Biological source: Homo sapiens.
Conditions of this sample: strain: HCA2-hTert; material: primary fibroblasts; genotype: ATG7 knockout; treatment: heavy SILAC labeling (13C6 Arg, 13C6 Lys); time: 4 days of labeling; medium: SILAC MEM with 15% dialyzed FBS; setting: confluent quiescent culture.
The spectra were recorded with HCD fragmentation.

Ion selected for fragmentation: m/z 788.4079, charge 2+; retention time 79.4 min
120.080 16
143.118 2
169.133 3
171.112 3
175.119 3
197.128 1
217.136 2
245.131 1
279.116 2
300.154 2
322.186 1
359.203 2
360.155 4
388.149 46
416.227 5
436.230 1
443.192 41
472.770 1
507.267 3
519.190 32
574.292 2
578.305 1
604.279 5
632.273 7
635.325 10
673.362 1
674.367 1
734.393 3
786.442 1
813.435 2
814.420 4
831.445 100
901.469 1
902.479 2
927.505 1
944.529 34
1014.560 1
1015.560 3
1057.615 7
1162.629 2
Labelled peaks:
175.119: y1 +R
322.186: y2 +F
436.230: y3 +N
507.267: y4 +A
578.305: y5 +A
635.325: y6 +G
734.393: y7 +V
831.445: y8 +P
416.227: y8 2+
944.529: y9 +L
472.770: y9 2+
1057.615: y10 +I
388.149: b3 +[Gln->pyro-Glu]-QEF
519.190: b4 +M
632.273: b5 +I
814.420: y8-NH3
927.505: y9-NH3
360.155: a3
604.279: a5
169.133: internal PV-CO
197.128: internal PV
217.136: internal MI-CO
245.131: internal MI
279.116: internal FM
120.080: imm F
Putative IDs:
#1 [Gln->pyro-Glu]-QEFMILPVGAANFR (prob. 0.99)
Modified residues: cyclisation to pyroglutamate on the N-terminus
Calculated mass: 1574.7915 Da
Precursor mass error: +6.2 ppm
Share of listed intensity explained: 81%
From protein: Alpha-enolase (ENO1, P06733)
Measured neutral mass: 1574.801 Da
Residues whose order the peaks leave open: Q1-F3